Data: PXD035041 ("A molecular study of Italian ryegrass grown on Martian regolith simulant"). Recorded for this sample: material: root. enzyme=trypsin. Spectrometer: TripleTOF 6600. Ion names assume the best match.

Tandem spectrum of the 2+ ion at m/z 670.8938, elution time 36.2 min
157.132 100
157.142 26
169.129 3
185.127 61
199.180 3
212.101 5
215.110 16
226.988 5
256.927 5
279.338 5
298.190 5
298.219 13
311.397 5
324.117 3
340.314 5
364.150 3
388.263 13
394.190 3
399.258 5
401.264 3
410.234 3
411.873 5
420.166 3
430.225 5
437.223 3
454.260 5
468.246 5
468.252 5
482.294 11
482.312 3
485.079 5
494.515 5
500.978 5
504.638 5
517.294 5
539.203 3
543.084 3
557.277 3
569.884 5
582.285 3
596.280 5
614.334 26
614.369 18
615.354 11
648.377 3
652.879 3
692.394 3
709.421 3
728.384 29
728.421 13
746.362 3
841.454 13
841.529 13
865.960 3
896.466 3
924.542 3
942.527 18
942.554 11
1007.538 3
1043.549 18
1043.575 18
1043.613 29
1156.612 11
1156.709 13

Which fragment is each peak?
388.263 y3
517.294 y4
614.334 y5
728.384 y6
841.454 y7
942.527 y8
1043.575 y9
1156.612 y10
185.127 b2
298.219 b3
399.258 b4
924.542 y8-H2O
482.294 b5-H2O
709.421 b7-H2O
157.132 a2
212.101 internal NP
430.225 internal TTIN
468.246 internal PELQ

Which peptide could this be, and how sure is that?
AILTTINPELQK (prob. 99%)

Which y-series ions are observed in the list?
y3, y4, y5, y6, y7, y8, y9 and y10.

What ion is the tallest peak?
m/z 157.132, ion a2, the first 2 residues (AI), charge 1+, minus CO.

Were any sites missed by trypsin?
No.